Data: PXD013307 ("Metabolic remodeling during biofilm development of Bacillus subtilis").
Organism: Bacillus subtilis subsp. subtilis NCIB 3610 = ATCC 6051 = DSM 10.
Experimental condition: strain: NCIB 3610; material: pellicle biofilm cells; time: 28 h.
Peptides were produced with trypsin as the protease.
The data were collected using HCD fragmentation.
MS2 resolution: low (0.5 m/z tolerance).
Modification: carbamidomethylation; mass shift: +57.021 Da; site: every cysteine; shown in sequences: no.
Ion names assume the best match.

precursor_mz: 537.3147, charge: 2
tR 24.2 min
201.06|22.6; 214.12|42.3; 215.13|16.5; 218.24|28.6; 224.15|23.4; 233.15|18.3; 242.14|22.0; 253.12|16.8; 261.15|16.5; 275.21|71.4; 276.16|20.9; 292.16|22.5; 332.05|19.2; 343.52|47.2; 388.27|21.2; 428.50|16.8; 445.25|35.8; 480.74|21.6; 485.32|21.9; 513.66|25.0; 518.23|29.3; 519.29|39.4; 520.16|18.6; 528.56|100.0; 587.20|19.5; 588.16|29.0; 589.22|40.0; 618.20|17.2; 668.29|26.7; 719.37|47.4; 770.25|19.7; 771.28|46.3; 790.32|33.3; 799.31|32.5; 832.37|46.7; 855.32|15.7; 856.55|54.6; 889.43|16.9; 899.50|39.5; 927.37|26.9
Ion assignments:
275.21: y_2+ +KK
388.27: y_3+ +I
618.20: y_5+ +DD
719.37: y_6+ +T
832.37: y_7+ +I
242.14: b_2+ +QI
799.31: b_7+
927.37: b_8+ +K
485.32: y_4-H2O+
224.15: b_2-H2O+
668.29: b_6-H2O+
214.12: a_2+
528.56: precursor-H2O++
Potential peptides:
* QIITDDIKK, confident, 99%
Chemical formula: C47H84N12O16; Calculated mass: 1072.6128 Da; Bonds covered: 6 of 8; Species: Bacillus subtilis; Stretches of unproven order: Q1-I2